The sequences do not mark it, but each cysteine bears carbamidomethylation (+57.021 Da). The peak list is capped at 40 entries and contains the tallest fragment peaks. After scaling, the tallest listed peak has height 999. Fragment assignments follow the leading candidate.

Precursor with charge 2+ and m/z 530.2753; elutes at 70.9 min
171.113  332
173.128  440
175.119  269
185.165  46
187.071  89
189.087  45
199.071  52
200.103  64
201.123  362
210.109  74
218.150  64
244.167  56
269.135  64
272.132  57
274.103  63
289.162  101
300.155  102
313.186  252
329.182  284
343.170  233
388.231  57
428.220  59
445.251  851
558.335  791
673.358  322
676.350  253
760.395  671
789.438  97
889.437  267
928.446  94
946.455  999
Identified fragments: y9 at 946.455, y4 at 445.251, y5 at 558.335, y7 at 760.395, b2 at 171.113, y6 at 673.358, y1 at 175.119, y8 at 889.437, b3 at 300.155, y2 at 289.162, y9-H2O at 928.446, internal-GE at 187.071, internal-GES at 274.103, y4-NH3 at 428.220, y3 at 388.231, y2-NH3 at 272.132
ID: LGESDLGVNR
Certainty: high, 99%
Modifications: none | Formula: C43H74N14O17 | Theoretical neutral mass: 1058.5356 Da | Measured neutral mass: 1058.536 Da

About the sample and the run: Experimental condition: organism: Trichodesmium; material: colonies of mixed morphology; setting: open ocean surface, subtropical Atlantic; extract: SDS protein extract, tryptic digest. Proteins were cut into peptides with trypsin. Instrument of acquisition: Q Exactive HF.